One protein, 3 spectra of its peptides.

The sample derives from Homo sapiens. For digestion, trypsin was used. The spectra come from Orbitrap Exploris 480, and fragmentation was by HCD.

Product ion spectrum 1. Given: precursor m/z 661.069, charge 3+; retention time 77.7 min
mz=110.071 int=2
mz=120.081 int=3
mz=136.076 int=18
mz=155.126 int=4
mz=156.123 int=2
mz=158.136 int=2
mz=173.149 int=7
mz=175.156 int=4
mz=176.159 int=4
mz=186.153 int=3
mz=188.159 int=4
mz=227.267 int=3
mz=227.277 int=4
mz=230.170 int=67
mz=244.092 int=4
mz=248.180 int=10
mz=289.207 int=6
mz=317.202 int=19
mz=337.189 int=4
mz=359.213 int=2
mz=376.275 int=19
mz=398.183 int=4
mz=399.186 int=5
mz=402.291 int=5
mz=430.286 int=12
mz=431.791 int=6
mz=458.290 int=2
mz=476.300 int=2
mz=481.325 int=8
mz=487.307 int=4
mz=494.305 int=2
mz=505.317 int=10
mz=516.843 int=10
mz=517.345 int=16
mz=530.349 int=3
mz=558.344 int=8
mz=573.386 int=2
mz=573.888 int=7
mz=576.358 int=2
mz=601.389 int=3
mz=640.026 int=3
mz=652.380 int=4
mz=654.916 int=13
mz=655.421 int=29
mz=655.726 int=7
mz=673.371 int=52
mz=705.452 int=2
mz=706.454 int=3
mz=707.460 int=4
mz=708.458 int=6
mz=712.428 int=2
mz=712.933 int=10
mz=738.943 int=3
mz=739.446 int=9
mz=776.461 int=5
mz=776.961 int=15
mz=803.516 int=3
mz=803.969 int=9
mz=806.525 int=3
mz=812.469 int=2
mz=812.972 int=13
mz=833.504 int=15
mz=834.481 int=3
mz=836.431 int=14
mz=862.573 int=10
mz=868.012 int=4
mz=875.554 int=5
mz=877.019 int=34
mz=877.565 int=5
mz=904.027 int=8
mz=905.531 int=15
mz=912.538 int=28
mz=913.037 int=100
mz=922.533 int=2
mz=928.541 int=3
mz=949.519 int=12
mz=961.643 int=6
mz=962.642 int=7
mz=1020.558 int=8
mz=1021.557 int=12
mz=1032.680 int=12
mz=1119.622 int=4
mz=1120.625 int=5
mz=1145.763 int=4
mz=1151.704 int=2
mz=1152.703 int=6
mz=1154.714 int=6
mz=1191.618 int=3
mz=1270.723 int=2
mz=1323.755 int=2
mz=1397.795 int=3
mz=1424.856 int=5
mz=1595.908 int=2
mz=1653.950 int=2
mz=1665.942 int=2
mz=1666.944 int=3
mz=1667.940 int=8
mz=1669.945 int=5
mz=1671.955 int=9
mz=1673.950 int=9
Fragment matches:
ion	m/z
y1+ +K(tmt)	376.275
y2+ +E	505.317
y3+ +K(tmt)	862.573
y3++	431.791
y4+ +V	961.643
y4++	481.325
y5+ +A	1032.680
y5++	516.843
y6+ +I	1145.763
y6++	573.386
y7++ +Y	654.916
y8++ +D	712.428
y9++ +Q	776.461
b1+ +(tmt)-S	317.202
b2+ +L	430.286
b3+ +Q	558.344
b4+ +D	673.371
b5+ +Y	836.431
b6+ +I	949.519
b7+ +A	1020.558
b8+ +V	1119.622
b9++ +K(tmt)	738.943
y2-H2O+	487.307
a1+	289.207
a2+	402.291
a3+	530.349
immonium Y	136.076
cleaved tag	230.170
y4+ 13C	962.642
b8+ 13C	1120.625
Rank 1: (tmt)-SLQDYIAVK(tmt)EK(tmt) - almost certain, 99%

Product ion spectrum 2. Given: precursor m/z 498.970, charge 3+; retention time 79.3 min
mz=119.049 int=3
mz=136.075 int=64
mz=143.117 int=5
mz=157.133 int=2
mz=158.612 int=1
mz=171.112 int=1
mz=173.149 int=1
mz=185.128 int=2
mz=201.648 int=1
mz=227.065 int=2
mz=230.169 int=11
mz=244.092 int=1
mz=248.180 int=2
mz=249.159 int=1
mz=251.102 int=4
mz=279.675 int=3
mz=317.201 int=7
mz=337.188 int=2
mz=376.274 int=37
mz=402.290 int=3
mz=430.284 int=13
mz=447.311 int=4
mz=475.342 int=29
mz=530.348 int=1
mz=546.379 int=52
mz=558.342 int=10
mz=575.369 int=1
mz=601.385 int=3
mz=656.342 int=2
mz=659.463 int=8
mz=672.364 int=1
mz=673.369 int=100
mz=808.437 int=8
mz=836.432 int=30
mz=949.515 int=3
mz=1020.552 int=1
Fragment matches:
ion	m/z
y1+ +K(tmt)	376.274
y2+ +V	475.342
y3+ +A	546.379
y4+ +I	659.463
b1+ +(tmt)-S	317.201
b2+ +L	430.284
b3+ +Q	558.342
b4+ +D	673.369
b5+ +Y	836.432
b6+ +I	949.515
b7+ +A	1020.552
b4-NH3+	656.342
a2+	402.290
a3+	530.348
a5+	808.437
internal AV-CO	143.117
internal IA-CO	157.133
internal AV	171.112
internal IA	185.128
internal QD	244.092
immonium Y	136.075
cleaved tag	230.169
Rank 1: (tmt)-SLQDYIAVK(tmt) - almost certain, 99%

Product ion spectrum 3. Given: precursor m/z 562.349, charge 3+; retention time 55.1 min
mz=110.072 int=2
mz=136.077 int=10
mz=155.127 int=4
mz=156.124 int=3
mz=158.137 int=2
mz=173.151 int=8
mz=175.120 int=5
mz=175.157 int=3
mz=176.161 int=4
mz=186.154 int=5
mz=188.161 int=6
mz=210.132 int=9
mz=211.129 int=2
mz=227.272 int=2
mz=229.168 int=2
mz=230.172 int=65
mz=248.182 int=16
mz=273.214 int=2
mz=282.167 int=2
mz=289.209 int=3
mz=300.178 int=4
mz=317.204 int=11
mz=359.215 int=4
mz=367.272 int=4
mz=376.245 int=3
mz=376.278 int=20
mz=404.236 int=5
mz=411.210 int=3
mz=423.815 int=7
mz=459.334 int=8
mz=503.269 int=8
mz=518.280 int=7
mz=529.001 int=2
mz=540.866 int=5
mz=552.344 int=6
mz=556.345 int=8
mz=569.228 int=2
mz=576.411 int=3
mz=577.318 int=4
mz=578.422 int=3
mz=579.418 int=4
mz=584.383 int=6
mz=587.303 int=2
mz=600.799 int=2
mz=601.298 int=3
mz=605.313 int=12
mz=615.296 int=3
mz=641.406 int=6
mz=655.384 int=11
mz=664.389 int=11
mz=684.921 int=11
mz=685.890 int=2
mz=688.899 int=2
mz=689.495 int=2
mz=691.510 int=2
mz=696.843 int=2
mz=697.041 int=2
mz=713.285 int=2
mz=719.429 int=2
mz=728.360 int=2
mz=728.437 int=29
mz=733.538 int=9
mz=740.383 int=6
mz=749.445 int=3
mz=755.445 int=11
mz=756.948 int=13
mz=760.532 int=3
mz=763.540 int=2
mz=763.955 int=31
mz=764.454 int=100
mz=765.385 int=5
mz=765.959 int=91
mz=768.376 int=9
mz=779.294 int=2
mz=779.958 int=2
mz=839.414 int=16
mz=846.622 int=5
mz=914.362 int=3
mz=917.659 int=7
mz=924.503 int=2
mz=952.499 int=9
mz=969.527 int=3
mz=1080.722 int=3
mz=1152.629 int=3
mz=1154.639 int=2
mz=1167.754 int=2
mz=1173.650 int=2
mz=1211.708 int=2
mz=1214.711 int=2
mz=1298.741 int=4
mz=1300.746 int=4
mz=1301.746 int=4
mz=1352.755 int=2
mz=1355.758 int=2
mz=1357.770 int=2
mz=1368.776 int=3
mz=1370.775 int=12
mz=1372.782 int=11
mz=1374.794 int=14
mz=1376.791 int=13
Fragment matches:
ion	m/z
y1+ +K(tmt)	376.278
y2+ +K(tmt)	733.538
y2++	367.272
y3+ +I	846.622
y3++	423.815
y4+ +A	917.659
y4++	459.334
y5+ +Y	1080.722
y5++	540.866
y6+ +S	1167.754
y6++	584.383
y7++ +N	641.406
y8++ +S	684.921
b1+ +(tmt)-S	317.204
b2+ +S	404.236
b3+ +N	518.280
b4+ +S	605.313
b5+ +Y	768.376
b6+ +A	839.414
b7+ +I	952.499
b8++ +K(tmt)	655.384
b4-H2O+	587.303
a1+	289.209
a2+	376.245
a4+	577.318
a5+	740.383
a7+	924.503
p-H2O+++	556.345
immonium Y	136.077
cleaved tag	230.172
Rank 1: (tmt)-SSNSYAIK(tmt)K(tmt) - almost certain, 99%

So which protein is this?
Small ribosomal subunit protein uS7 (RPS5, P46782).

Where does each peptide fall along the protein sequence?
SLQDYIAVK (34-42), SLQDYIAVKEK (34-44), SSNSYAIKK (184-192).

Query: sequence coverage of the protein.
Together they cover 20 out of 204 residues (10%).